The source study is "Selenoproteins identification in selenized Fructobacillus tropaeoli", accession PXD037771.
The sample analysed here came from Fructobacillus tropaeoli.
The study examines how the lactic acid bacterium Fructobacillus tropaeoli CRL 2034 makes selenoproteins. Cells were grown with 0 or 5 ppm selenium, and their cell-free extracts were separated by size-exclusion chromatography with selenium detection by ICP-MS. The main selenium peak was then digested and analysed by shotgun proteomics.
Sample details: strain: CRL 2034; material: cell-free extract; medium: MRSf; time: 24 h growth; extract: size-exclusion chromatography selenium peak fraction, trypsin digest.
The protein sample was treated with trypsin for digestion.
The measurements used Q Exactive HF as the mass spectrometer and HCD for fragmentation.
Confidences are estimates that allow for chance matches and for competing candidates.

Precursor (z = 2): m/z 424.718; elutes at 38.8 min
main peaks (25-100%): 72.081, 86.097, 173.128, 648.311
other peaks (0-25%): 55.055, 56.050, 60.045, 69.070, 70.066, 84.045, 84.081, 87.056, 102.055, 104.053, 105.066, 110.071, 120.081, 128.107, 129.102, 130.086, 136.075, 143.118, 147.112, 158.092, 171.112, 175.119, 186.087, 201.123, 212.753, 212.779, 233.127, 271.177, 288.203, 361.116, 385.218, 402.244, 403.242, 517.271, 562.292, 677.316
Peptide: SIMDNIR
Probability: 99%
Calculated mass: 847.4222 Da; Share of listed intensity explained: 63%; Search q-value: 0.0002; Observed mass: 847.421 Da; Stretches of unproven order: S1-I2
Fragment annotation: {"173.13": "a2", "86.10": "imm. L/I", "648.31": "y5", "402.24": "y3", "201.12": "b2", "175.12": "y1", "517.27": "y4", "104.05": "imm. M", "87.06": "imm. N", "60.05": "a1", "361.12": "int. MDN", "385.22": "y3-17", "271.18": "y2-17", "158.09": "y1-17", "288.20": "y2"}